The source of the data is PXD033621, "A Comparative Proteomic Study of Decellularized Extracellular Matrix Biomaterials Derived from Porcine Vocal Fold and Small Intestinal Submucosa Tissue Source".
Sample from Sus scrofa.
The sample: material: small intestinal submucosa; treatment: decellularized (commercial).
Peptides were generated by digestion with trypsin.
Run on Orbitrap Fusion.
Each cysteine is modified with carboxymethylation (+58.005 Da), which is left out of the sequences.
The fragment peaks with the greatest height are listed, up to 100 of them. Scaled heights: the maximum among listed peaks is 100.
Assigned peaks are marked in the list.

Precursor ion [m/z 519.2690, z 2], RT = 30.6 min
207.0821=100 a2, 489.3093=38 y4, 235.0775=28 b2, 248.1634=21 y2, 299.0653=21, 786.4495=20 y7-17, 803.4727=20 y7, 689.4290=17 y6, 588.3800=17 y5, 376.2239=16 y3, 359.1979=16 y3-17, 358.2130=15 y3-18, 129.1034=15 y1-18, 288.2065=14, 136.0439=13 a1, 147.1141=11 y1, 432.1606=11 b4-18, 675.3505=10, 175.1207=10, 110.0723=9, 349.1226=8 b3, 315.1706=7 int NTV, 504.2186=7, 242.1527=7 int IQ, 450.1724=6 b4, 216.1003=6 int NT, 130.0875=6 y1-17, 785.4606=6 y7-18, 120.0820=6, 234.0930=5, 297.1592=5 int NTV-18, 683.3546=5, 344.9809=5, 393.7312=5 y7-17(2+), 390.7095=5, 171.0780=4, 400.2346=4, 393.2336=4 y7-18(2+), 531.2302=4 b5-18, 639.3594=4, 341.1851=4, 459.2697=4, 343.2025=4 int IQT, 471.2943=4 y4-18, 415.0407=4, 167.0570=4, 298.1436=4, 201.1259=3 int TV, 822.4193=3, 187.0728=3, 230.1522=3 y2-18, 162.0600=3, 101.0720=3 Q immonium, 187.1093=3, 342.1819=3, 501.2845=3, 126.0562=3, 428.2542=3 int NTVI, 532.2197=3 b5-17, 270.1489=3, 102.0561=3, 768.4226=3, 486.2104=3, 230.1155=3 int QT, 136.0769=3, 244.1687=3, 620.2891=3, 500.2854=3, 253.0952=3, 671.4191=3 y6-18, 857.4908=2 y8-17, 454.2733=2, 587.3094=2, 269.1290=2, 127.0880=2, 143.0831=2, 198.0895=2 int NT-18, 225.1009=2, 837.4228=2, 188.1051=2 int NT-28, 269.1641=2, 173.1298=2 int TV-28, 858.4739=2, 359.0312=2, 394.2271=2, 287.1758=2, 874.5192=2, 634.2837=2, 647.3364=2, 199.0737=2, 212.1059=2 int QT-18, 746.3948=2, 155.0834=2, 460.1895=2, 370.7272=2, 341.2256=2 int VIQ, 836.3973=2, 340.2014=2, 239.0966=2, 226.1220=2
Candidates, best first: {"M(+31.99)ANTVIQTK": "good"}
Formula: C42H76N12O16S | Monoisotopic mass: 1036.5223 Da | Precursor error: +1.1 ppm | Explained intensity: 67% | Bonds covered: 7 of 8 | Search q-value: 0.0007 | Neutral mass: 1036.523 Da